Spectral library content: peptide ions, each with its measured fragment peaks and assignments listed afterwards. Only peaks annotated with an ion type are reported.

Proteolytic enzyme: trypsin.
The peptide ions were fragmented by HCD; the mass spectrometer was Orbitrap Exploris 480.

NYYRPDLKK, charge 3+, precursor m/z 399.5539
[129.102, 100%] [y1-H2O]
[130.087, 11%] [y1-NH3]
[136.076, 27%] [Imm-Y]
[147.113, 19%] [y1]
[194.650, 27%] [y3++]
[250.119, 20%] [a2]
[275.208, 5%] [y2]
[378.743, 11%] [y6++]
[388.293, 5%] [y3]
[451.265, 7%] [y7-H2O++]
[460.272, 40%] [y7++]
[532.250, 9%] [internal YRPD]
[541.805, 10%] [y8++]
[600.374, 5%] [y5]
Conf.: near certain

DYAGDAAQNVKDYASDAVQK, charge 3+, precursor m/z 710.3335
[101.071, 6%] [Imm-Q]
[129.103, 24%] [y1-H2O]
[136.076, 17%] [Imm-Y]
[147.113, 7%] [y1]
[244.093, 5%] [internal AGD]
[251.103, 100%] [a2]
[257.162, 3%] [y2-H2O]
[258.144, 5%] [y2-NH3]
[275.172, 7%] [y2]
[279.098, 41%] [b2]
[350.135, 7%] [b3]
[445.277, 5%] [y4]
[647.337, 4%] [y6]
[718.374, 5%] [y7]
[733.374, 3%] [y13++]
[768.886, 9%] [y14++]
[804.405, 14%] [y15++]
[861.914, 8%] [y16++]
[862.417, 10%] [y16++ 13C]
[881.432, 7%] [y8]
[890.433, 46%] [y17++]
[917.443, 5%] [y18-NH3++]
[925.950, 54%] [y18++]
[996.466, 10%] [y9]
[1124.562, 8%] [y10]
[1337.667, 3%] [y12]
Conf.: near certain

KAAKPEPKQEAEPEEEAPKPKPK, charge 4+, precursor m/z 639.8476
[102.055, 51%] [Imm-E]
[129.103, 100%] [y1-H2O]
[130.086, 8%] [y1-NH3]
[147.113, 16%] [y1]
[226.155, 25%] [y2-H2O]
[244.166, 14%] [y2]
[383.252, 12%] [y7++]
[399.272, 13%] [b4]
[425.761, 13%] [b8++]
[469.315, 10%] [y4]
[489.791, 10%] [b9++]
[597.962, 13%] [b16+++]
[635.599, 69%] [parent-NH3++++]
[635.850, 80%] [parent-NH3++++ 13C]
[644.675, 28%] [y17+++]
[654.355, 16%] [b12++]
[694.461, 27%] [y6]
[720.043, 8%] [y19+++]
[720.380, 19%] [y19+++ 13C]
[786.414, 8%] [y21+++]
[786.755, 12%] [y21+++ 13C]
[831.920, 12%] [b15++]
[853.939, 13%] [y15++]
[896.448, 9%] [b16++]
[1249.678, 8%] [y11]
Conf.: near certain